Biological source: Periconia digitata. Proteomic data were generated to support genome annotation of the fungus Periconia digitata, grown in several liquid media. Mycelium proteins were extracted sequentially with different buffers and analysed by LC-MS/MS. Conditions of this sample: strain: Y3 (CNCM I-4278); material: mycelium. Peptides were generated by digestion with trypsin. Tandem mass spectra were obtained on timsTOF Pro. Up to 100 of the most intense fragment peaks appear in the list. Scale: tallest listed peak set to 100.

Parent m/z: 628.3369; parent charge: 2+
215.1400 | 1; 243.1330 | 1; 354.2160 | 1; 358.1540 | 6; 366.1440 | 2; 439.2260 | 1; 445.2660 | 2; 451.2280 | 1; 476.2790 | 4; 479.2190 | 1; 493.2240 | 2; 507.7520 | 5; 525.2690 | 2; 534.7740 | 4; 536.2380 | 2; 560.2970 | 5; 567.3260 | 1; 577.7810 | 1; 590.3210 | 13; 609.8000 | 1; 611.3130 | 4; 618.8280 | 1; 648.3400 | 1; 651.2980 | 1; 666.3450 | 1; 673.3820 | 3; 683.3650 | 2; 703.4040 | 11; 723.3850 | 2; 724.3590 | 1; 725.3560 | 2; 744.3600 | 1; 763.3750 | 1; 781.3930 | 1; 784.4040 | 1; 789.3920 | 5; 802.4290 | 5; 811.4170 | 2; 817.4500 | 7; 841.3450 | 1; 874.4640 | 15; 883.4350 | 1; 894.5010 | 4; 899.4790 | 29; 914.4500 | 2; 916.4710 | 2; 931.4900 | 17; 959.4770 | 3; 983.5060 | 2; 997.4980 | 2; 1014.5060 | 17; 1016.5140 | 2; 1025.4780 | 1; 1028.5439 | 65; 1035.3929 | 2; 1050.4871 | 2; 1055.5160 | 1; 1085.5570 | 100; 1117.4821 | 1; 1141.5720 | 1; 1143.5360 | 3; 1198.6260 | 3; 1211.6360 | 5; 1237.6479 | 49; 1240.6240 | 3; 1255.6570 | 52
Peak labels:
476.2790 → y4
590.3210 → y5
703.4040 → y6
817.4500 → y7
874.4640 → y8
931.4900 → y9
1028.5439 → y10
1085.5570 → y11
1198.6260 → y12
439.2260 → b6
666.3450 → b8
914.4500 → y9-NH3
534.7740 → y11-NH3²⁺
536.2380 → b7-NH3
648.3400 → b8-H2O
763.3750 → b9-NH3
1255.6570 → parent
Likeliest peptide: GLGPGGNLNLTSR [0.99]
PTMs: none
Theoretical neutral mass: 1254.6680 Da
Mass error: -7.0 ppm
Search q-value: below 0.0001
From protein: MIF4G domain-containing protein (PDIGIT_LOCUS13472, A0A9W4XYS2)
Species: Periconia digitata
Neutral mass: 1254.659 Da
Order not shown by the fragments: L10-R13
Further peaks fit a co-eluting peptide: LEDPEIDGAGIK (2+), giving b2 243.1330, y6 560.2970, y7 673.3820, y8 802.4290, y9 899.4790, y10 1014.5060, y11 1143.5360